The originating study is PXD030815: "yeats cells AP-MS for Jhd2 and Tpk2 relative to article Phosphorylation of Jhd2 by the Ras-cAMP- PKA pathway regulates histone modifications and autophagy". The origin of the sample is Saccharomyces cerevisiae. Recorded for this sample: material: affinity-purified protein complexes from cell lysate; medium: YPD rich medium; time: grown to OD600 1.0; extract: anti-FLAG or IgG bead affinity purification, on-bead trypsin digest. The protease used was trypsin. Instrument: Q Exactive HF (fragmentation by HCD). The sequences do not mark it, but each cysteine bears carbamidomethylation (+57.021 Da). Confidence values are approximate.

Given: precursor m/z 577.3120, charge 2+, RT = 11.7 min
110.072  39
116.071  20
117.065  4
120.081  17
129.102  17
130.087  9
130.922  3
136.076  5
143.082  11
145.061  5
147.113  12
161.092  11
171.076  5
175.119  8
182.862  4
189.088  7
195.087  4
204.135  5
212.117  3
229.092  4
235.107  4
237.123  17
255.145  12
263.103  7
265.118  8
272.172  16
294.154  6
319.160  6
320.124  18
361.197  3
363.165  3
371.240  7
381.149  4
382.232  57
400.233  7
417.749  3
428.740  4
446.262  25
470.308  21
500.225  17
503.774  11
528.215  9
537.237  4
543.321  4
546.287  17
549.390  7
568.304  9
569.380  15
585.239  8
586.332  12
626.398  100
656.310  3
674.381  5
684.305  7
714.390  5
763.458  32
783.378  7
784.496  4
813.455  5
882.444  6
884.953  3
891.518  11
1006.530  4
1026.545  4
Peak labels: 175.12: y1 +R, 272.17: y2 +P, 371.24: y3 +V, 470.31: y4 +V, 569.38: y5 +V, 626.40: y6 +G, 763.46: y7 +H, 382.23: y7 2+, 417.75: y8 2+ +A, 891.52: y9 +G, 446.26: y9 2+, 503.77: y10 2+ +D, 263.10: b2 +FD, 320.12: b3 +G, 528.22: b5 +AH, 585.24: b6 +G, 684.31: b7 +V, 783.38: b8 +V, 882.44: b9 +V, 255.15: y2-NH3, 235.11: a2, 500.23: a5, 656.31: a7, 568.30: parent-H2O 2+, 195.09: int HG, 294.15: int HGV, 381.15: int DGAH, 110.07: imm. H, 120.08: imm. F
Peptide call: FDGAHGVVVPR
Est. probability: 99%
Mods: none
Theoretical neutral mass: 1152.6040 Da
Precursor error: +4.7 ppm
Explained intensity: 66%
Backbone bonds with an ion: 10 of 10
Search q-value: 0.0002
Source protein: UTP--glucose-1-phosphate uridylyltransferase (UGP1, P32861)
Location: 371-381
Measured neutral mass: 1152.609 Da
Peptide ends: one end was not made by the enzyme